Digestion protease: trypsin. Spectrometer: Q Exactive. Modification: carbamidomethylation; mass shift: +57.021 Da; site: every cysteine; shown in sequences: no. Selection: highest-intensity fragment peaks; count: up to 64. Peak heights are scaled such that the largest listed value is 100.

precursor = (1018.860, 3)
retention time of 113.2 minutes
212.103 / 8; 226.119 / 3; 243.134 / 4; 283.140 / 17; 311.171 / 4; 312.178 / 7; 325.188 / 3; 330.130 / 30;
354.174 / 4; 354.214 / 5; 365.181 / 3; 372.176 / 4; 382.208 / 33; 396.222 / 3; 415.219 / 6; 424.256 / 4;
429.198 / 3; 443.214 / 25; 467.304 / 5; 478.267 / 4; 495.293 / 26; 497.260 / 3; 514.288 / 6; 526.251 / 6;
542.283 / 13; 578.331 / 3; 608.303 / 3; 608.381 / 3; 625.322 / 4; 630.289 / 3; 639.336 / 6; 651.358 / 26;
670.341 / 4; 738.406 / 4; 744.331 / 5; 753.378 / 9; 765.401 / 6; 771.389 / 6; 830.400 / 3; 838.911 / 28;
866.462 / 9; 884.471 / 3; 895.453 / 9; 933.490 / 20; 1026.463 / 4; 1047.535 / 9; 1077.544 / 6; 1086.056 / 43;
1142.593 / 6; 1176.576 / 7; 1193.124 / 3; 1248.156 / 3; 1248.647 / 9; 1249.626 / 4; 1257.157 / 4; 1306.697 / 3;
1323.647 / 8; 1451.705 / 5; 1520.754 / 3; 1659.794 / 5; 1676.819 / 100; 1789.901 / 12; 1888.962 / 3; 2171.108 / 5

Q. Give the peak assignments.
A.
- 1676.819: y14
- 1086.056: y19²⁺
- 382.208: internal PNAV
- 330.130: b3
- 838.911: y14²⁺
- 495.293: internal PNAVI
- 651.358: y5
- 443.214: b4
- 933.490: y8
- 283.140: internal PNA
- 542.283: b5
- 1789.901: y15
- 1047.535: y9
- 866.462: b8-H2O
- 753.378: b7-H2O
- 895.453: y15²⁺
- 1248.647: b12-NH3
- 212.103: internal PN
- 1323.647: y11
- 312.178: y2
- 1176.576: y10
- 771.389: b7
- 765.401: y6
- 1142.593: y20²⁺
- 514.288: a5
- 415.219: a4
- 1659.794: y14-NH3
- 2171.108: y19
- 744.331: internal PQQFEN
- 1451.705: y12
- 372.176: internal EEL
- 243.134: internal EL
- 1257.157: y22²⁺
- 670.341: b6
- 325.188: internal IPN
- 1193.124: y21²⁺
- 884.471: b8
- 226.119: internal PQ
- 630.289: internal PQQFE
- 830.400: y14-NH3²⁺
- 396.222: internal IPNA
- 1888.962: y16

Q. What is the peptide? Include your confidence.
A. AEELVQTIPNAVIPQQFENPANPEIHR - near certain

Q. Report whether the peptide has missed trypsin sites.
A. The peptide contains none.

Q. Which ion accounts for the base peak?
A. The peak at m/z 1676.819 is the ion y14, which here means the last 14 residues (PQQFENPANPEIHR), charge 1+.

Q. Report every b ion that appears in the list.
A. b3, b4, b5, b6, b7 and b8.

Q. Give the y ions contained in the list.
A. y2, y5, y6, y8, y9, y10, y11, y12, y14, y15, y16, y19, y20, y21 and y22.